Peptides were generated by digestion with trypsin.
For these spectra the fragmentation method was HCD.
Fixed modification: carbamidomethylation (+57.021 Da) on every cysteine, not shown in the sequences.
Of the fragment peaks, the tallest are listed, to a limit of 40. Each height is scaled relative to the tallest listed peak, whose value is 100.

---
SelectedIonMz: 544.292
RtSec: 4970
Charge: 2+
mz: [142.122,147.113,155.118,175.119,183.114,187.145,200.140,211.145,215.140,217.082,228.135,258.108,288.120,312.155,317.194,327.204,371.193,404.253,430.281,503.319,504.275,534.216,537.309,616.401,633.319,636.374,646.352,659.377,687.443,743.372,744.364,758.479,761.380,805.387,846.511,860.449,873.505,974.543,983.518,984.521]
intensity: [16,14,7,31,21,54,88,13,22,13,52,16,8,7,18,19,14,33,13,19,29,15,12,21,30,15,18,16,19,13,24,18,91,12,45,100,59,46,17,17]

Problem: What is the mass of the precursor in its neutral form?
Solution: 1086.569 Da [(m/z − 1.00728) × 2].

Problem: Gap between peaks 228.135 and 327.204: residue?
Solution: Gap 99.069: valine (V), residue mass 99.068.

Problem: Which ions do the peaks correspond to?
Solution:
* 175.12 = y1+
* 200.14 = a2+
* 217.08 = int. SE
* 228.14 = b2+
* 258.11 = int. QE
* 327.20 = b3+
* 371.19 = int. QEI
* 504.28 = y4+
* 633.32 = y5+
* 743.37 = y6-H2O+
* 761.38 = y6+
* 860.45 = y7+

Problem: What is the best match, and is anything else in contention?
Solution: NLVQEISER
Confidence: very high
Apparently also in the isolation window: ITDAALVSAVK, 2+, precursor 544.32. Ions: y1+ 147.11, b2+ 215.14, y4+ 404.25, y5+ 503.32, y6+ 616.40, y7+ 687.44, y8+ 758.48, y9+ 873.51